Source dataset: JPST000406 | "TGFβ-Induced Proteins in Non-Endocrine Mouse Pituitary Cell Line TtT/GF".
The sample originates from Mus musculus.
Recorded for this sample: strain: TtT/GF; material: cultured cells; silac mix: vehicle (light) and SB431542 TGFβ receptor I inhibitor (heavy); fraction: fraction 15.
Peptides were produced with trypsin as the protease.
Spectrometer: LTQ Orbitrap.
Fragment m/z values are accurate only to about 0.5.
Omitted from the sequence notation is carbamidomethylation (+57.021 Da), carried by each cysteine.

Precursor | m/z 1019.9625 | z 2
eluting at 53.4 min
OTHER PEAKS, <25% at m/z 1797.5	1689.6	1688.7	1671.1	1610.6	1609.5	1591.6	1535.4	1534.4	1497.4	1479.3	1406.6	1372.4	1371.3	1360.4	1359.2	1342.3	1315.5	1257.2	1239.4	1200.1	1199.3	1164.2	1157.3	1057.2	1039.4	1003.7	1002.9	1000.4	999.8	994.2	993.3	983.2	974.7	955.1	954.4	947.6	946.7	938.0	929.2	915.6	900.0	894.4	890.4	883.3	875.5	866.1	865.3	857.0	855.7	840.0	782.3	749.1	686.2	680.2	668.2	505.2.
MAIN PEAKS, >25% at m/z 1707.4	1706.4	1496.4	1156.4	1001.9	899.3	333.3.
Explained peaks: 333.3: y2 +WK | 505.2: y4 +GD | 668.2: y5 +Y | 782.3: y6 +N | 883.3: y7 +T | 1039.4: y9 +GV | 1199.3: y10 +C | 1359.2: y11 +C | 1496.4: y12 +H | 1609.5: y13 +L | 855.7: y14(2+) +T | 1797.5: y15 +S | 899.3: y15(2+) | 680.2: b6 | 1000.4: b8 +CC | 1057.2: b9 +G | 1156.4: b10 +V | 1371.3: b12 +TN | 1534.4: b13 +Y | 1706.4: b15 +GD | 946.7: b16(2+) +W | 865.3: y7-H2O | 1342.3: y11-NH3 | 983.2: b8-NH3 | 1239.4: b11-H2O | 1688.7: b15-H2O | 1689.6: b15-NH3 | 1157.3: b10 iso1 | 1360.4: y11 iso1 | 1372.4: b12 iso1 | 1497.4: y12 iso1 | 1535.4: b13 iso1 | 1610.6: y13 iso1 | 1707.4: b15 iso1
Top candidate: IQSTLHCCGVTNYGDWK
Reliability: firm
Alternative assignments: none
Mods: only the fixed ones; Calculated monoisotopic mass: 2037.9037 Da; Cleavages seen: 14 of 16; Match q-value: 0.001; Observed mass: 2037.910 Da